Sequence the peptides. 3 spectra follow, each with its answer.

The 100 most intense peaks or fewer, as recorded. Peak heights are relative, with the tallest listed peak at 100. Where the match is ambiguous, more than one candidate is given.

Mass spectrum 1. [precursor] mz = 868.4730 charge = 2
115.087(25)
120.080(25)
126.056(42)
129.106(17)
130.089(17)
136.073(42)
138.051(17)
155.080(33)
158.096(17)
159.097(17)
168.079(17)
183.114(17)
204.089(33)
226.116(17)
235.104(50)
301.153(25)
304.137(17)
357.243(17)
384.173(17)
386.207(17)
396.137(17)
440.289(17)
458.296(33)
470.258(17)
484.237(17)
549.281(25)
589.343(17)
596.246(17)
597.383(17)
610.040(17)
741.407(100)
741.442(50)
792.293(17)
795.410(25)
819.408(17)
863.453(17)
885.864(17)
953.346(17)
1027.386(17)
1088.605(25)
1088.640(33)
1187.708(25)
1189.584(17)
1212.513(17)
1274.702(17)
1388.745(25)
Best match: YALNSVSFIPADTPLK - 90%
Mods: none; Precursor error: +7.0 ppm; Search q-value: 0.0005
Peak annotations:
357.243	y3 +PLK
458.296	y4 +T
741.407	y7 +PAD
1088.605	y10 +SFI
1274.702	y12 +SV
1388.745	y13 +N
235.104	b2 +YA
440.289	y4-H2O
120.080	imm F
136.073	imm Y

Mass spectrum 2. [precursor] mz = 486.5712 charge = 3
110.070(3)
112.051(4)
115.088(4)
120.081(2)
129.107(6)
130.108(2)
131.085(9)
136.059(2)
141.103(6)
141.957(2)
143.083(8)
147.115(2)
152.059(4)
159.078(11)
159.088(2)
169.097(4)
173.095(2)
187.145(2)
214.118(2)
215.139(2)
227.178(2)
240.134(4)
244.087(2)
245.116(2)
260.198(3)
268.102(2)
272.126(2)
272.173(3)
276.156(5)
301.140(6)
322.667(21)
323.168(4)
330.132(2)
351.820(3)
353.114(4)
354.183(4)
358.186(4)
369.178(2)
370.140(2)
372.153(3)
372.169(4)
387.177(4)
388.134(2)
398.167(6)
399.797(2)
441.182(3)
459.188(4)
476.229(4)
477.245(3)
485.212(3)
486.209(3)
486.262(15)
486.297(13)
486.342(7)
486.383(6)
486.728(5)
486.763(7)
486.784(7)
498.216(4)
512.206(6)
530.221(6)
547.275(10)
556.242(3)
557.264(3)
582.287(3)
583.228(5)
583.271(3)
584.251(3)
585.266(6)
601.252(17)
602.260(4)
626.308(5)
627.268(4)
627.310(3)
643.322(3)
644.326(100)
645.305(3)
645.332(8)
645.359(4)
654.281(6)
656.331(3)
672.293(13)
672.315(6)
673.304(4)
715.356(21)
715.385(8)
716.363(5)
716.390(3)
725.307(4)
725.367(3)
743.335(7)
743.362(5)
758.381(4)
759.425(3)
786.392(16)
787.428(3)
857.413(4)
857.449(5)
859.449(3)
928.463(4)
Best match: SAGGDAAAAAAPAAEEK - 99%
Mods: none; Precursor error: +8.5 ppm; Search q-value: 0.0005
Peak annotations:
147.115	y1 +K
276.156	y2 +E
476.229	y4 +AE
547.275	y5 +A
644.326	y6 +P
322.667	y6^2+
715.356	y7 +A
358.186	y7^2+
786.392	y8 +A
857.449	y9 +A
928.463	y10 +A
159.078	b2 +SA
459.188	b6
530.221	b7 +A
601.252	b8 +A
672.293	b9 +A
743.335	b10 +A
626.308	y6-H2O
370.140	b5-H2O
441.182	b6-H2O
512.206	b7-H2O
654.281	b9-H2O
725.307	b10-H2O
115.088	int. AA-CO
141.103	int. AP-CO
143.083	int. AA
169.097	int. AP
214.118	int. AAA
240.134	int. AAP
272.126	int. AAE
330.132	int. AEE
369.178	int. PAAE
498.216	int. PAAEE
323.168	y6^2+ isotope
602.260	b8 isotope
627.310	y6-H2O isotope
645.332	y6 isotope
716.363	y7 isotope

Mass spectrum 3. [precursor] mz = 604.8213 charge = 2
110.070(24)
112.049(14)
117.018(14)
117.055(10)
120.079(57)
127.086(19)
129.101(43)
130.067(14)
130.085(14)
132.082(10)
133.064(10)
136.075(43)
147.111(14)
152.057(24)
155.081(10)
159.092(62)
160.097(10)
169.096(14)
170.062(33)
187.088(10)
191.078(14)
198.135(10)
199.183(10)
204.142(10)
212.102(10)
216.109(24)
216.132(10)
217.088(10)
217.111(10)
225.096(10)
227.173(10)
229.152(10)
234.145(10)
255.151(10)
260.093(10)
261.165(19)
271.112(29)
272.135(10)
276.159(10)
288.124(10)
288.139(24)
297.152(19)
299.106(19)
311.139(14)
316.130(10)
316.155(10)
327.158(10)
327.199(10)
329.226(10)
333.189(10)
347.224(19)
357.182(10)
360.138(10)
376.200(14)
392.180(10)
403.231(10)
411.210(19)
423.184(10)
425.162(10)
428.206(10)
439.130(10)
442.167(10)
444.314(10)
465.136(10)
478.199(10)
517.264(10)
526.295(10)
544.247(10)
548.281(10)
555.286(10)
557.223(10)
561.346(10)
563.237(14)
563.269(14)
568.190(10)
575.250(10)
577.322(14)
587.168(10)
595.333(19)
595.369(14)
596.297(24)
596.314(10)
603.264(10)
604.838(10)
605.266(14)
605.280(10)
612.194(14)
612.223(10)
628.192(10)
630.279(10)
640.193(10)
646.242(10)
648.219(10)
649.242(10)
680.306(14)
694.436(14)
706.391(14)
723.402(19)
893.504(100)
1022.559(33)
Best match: WEGLQTFLSK - 85%
Mods: none; Precursor error: +3.6 ppm; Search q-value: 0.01
Peak annotations:
147.111	y1 +K
234.145	y2 +S
347.224	y3 +L
595.333	y5 +TF
723.402	y6 +Q
893.504	y8 +GL
1022.559	y9 +E
316.130	b2 +WE
129.101	y1-H2O
130.085	y1-NH3
216.132	y2-H2O
706.391	y6-NH3
288.139	a2
596.314	precursor-NH3^2+
120.079	imm F
159.092	imm W
160.097	imm W isotope

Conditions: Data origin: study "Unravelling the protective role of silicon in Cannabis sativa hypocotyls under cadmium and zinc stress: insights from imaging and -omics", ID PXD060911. The sample was taken from Cannabis sativa. The study asks how cadmium and zinc stress affect bast fibre formation in young hemp hypocotyls, and whether silicon protects against them. Plants were grown as control, silicon alone, cadmium, cadmium plus silicon, zinc, and zinc plus silicon, with 4 biological replicates each. Hypocotyl cell wall proteins were extracted in fractions and analysed by proteomics alongside microscopy. Enzymatic digestion was performed using trypsin. For these measurements the instrument was TripleTOF 6600 and fragmentation was done by CID.